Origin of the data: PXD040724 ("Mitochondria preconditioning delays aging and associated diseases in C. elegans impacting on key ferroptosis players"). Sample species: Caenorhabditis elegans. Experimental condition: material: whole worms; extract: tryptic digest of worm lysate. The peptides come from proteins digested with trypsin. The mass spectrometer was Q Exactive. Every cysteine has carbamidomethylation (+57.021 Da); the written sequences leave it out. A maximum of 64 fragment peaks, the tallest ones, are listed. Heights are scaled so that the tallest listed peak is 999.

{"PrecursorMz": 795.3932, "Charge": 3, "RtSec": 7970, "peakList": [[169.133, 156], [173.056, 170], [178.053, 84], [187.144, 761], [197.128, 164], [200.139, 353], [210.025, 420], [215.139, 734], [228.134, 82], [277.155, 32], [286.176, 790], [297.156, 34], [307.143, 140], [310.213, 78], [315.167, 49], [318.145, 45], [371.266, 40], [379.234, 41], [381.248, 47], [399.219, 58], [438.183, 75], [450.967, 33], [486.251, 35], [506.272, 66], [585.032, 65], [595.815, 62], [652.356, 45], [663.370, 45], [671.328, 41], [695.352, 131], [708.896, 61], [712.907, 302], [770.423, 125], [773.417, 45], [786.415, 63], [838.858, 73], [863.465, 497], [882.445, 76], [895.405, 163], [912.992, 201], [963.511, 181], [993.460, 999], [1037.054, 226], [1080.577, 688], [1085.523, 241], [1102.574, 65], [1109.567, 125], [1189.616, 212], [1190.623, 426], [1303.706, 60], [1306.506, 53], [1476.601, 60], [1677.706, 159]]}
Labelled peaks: 307.143 [y2] | 438.183 [y3] | 1476.601 [y11] | 838.858 [y13++] | 895.405 [y14++] | 993.460 [y16++] | 1085.523 [y18++] | 215.139 [b2] | 286.176 [b3] | 197.128 [b2-H2O] | 381.248 [b4-H2O] | 187.144 [a2] | 310.213 [internal LPV]
Best candidate: TLALPVLSLTAECRYEEMCK - 90%
PTMs: only the fixed ones
Molecular formula: C102H170N26O33S3
Error: -0.3 ppm
Backbone bonds with an ion: 8 of 19
From protein: 2-hydroxyacyl-CoA lyase (hacl-1, Q17474)
Protein positions: 560-579
Precursor neutral mass: 2383.158 Da